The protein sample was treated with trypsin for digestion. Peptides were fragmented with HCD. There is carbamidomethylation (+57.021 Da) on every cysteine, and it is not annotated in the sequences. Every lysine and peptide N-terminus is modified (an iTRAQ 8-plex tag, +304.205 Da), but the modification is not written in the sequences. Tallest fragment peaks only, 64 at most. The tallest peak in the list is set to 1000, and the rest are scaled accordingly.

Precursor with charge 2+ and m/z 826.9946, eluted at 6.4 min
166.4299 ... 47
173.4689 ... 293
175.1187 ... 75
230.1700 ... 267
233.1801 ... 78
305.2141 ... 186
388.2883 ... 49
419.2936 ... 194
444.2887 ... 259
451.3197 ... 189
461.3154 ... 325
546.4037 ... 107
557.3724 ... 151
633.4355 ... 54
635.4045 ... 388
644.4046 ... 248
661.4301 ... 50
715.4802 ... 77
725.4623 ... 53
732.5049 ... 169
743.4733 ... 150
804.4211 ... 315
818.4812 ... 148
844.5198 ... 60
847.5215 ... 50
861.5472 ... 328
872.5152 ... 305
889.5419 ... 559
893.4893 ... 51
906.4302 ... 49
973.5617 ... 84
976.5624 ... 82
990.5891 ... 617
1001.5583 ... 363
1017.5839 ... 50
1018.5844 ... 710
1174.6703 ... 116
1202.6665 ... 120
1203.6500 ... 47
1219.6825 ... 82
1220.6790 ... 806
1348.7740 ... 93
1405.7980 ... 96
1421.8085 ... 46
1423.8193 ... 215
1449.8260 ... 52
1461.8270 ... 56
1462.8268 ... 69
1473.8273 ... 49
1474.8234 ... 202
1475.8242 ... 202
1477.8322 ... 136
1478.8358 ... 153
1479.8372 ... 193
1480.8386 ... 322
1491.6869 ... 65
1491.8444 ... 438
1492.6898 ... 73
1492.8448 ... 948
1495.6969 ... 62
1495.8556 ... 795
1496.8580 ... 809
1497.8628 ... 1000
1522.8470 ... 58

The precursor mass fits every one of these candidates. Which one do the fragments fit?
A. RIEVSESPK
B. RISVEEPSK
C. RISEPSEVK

Option B, RISVEEPSK.

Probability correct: 99%
Peak annotations: 305.2141 whole tag, 451.3197 y1, 461.3154 b1, 546.4037 a2, 557.3724 b2-17, 633.4355 a3, 635.4045 y3, 644.4046 b3-17, 661.4301 b3, 743.4733 b4-17, 818.4812 parent-17^2, 861.5472 a5, 872.5152 b5-17, 889.5419 b5, 893.4893 y5, 990.5891 a6, 1001.5583 b6-17, 1018.5844 b6, 1174.6703 y8-18, 1202.6665 b8, 1203.6500 b8 isotope